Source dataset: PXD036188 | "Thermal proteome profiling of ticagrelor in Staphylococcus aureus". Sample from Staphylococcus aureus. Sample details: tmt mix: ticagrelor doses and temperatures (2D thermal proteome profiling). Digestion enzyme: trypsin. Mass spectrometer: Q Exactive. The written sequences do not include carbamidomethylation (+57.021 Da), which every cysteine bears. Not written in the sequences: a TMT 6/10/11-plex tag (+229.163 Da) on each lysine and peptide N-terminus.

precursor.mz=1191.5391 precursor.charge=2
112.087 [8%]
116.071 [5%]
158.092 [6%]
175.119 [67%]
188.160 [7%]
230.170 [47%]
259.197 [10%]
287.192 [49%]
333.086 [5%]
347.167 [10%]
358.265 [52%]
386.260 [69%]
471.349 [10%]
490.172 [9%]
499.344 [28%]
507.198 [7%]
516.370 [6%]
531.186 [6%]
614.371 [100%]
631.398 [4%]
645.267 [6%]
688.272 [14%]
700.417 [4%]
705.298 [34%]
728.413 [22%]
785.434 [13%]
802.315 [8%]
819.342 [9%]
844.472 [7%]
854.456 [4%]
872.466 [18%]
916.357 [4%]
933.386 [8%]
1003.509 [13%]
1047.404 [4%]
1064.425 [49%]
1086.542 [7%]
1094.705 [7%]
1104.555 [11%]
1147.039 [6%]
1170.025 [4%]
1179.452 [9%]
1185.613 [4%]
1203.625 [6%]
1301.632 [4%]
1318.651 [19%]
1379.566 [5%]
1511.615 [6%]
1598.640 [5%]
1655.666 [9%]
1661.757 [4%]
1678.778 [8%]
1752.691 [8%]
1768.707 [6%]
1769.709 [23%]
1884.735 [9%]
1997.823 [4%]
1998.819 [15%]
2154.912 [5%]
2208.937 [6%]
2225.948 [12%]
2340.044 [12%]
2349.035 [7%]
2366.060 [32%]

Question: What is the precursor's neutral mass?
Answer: Multiplying (m/z − 1.00728) by 2 gives a neutral mass of 2381.064 Da.

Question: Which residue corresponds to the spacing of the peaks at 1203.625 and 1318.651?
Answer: Here the gap is 115.026, a match for aspartate (D) with its residue mass of 115.027.

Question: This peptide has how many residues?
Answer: 20 residues.

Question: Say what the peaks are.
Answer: 614.37 -> b4, 386.26 -> b2, 175.12 -> y1, 358.27 -> a2, 287.19 -> b1, 1064.43 -> y9, 230.17 -> cleaved tag, 705.30 -> y6, 499.34 -> b3, 728.41 -> b5, 1318.65 -> b11, 872.47 -> b7, 688.27 -> y6-NH3, 785.43 -> b6, 1003.51 -> b8, 1104.56 -> b9, 471.35 -> a3, 259.20 -> a1, 347.17 -> y3, 1179.45 -> y10, 819.34 -> y7, 490.17 -> y4-NH3, 802.32 -> y7-NH3, 112.09 -> immonium R-NH3, 933.39 -> y8, 844.47 -> a7, 507.20 -> y4, 1086.54 -> b9-H2O, 531.19 -> int PTCGD, 158.09 -> y1-NH3, 1768.71 -> y16, 1203.63 -> b10, 1379.57 -> y12, 333.09 -> int CGD, 1047.40 -> y9-NH3, 1185.61 -> b10-H2O, 700.42 -> a5, 1301.63 -> b11-NH3, 854.46 -> b7-H2O, 916.36 -> y8-NH3

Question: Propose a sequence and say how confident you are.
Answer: GVLDNGSMTVDMNNPTCGDR
ID confidence: near certain

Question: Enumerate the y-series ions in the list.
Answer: y1, y3, y4, y6, y7, y8, y9, y10, y12 and y16.